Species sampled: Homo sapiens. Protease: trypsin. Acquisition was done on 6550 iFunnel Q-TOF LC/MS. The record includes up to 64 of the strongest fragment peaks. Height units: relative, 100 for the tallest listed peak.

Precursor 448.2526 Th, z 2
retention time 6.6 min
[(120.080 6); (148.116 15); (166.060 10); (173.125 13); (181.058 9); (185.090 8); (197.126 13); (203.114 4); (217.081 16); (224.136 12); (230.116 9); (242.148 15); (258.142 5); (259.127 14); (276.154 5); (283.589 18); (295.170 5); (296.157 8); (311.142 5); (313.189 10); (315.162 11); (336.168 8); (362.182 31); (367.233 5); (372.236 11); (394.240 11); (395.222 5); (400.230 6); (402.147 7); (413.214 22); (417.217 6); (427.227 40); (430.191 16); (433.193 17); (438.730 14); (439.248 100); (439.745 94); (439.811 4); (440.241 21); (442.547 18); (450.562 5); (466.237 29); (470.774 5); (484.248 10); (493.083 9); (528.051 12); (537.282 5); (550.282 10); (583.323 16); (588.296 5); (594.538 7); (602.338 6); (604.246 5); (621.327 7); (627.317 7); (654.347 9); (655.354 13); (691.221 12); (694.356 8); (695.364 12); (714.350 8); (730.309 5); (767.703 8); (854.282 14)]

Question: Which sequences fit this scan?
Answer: QLAVAHEK
ID confidence: near certain, 99%
Also possible: -

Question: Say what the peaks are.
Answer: [(276.154, "y2"), (413.214, "y3"), (484.248, "y4"), (583.323, "y5"), (654.347, "y6"), (242.148, "b2"), (313.189, "b3"), (258.142, "y2-H2O"), (259.127, "y2-NH3"), (466.237, "y4-H2O"), (224.136, "b2-H2O"), (296.157, "b3-NH3"), (394.240, "b4-H2O"), (395.222, "b4-NH3"), (602.338, "b6-H2O"), (439.248, "parent-H2O 2+"), (439.745, "parent-NH3 2+")]

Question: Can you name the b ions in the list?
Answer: b2 and b3.

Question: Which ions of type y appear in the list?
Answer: y2, y3, y4, y5 and y6.